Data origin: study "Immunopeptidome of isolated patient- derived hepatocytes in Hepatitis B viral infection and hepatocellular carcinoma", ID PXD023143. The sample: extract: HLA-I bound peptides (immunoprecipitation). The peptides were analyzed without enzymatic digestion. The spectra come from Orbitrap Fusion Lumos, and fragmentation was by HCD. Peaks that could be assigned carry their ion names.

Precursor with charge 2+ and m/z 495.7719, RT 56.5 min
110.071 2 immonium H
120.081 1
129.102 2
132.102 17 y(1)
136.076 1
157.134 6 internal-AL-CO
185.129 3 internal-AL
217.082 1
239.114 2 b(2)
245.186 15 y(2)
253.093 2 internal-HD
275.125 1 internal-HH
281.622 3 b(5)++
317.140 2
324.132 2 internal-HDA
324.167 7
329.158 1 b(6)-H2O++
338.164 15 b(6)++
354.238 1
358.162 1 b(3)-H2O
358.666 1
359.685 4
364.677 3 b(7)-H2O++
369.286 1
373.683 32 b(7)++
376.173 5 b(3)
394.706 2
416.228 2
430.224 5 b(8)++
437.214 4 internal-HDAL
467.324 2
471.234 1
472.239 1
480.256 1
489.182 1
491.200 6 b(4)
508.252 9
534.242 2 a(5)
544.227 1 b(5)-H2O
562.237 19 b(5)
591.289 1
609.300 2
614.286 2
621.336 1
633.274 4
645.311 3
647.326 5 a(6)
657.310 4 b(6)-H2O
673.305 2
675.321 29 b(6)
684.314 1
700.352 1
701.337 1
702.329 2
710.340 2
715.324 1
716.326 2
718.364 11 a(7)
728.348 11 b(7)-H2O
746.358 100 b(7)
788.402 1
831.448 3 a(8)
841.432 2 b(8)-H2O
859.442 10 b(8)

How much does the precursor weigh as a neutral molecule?
From (m/z − 1.00728) × 2 we get 989.529 Da.

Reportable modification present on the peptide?
No, none.

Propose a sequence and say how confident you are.
THHDALAIL 0.99

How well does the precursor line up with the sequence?
-0.2 ppm, based on a calculated m/z of 495.7720.